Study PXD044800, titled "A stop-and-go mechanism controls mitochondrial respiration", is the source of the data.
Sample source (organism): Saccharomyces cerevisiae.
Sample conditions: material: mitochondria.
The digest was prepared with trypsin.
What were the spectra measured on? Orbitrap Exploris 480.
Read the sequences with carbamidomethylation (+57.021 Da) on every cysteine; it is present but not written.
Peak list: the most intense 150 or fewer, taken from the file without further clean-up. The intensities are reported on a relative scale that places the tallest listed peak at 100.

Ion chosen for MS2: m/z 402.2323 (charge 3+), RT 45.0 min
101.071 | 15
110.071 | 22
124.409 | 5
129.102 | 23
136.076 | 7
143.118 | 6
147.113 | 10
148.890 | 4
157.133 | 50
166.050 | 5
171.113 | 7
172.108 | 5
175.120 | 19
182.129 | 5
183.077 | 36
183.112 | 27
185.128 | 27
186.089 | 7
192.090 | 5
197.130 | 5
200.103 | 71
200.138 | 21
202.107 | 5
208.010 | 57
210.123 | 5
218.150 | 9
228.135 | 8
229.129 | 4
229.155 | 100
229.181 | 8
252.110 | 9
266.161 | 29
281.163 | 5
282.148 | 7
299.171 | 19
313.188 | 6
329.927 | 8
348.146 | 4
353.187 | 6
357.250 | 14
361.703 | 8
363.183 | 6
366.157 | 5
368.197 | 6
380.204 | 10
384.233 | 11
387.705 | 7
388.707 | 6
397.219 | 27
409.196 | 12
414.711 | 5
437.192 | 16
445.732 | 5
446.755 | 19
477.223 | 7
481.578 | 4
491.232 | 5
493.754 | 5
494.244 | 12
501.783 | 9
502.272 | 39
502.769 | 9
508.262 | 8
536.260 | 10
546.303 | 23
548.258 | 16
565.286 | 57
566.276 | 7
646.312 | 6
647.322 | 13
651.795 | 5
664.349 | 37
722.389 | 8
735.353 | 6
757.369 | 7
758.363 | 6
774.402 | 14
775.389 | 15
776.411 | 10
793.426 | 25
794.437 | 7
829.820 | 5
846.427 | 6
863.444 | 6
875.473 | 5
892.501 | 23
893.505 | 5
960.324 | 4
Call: IAQVANNHKPL
Posterior probability: 0.99
Other contenders: none close
Modifications: none
Calculated monoisotopic mass: 1203.6724 Da
Error: +2.2 ppm
Matched intensity: 40%
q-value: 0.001
Source protein: Small ribosomal subunit protein bS1m (MRP51, Q02950)
Observed mass: 1203.675 Da
Identified fragments:
229.155: y2
157.133: a2
502.272: y9-NH3^2
185.128: b2
397.219: y7^2
793.426: y7
892.501: y8
546.303: y10^2
110.071: imm(H)
446.755: y8^2
299.171: int(AQV)
437.192: int(ANNH)
101.071: imm(Q)
357.250: y3
494.244: int(NNHK)
380.204: int(NHK)
776.411: y7-NH3
502.769: y9-NH3^2 isotope
722.389: y6
361.703: y6^2
313.188: b3
353.187: y6-NH3^2
875.473: y8-NH3
893.505: y8 isotope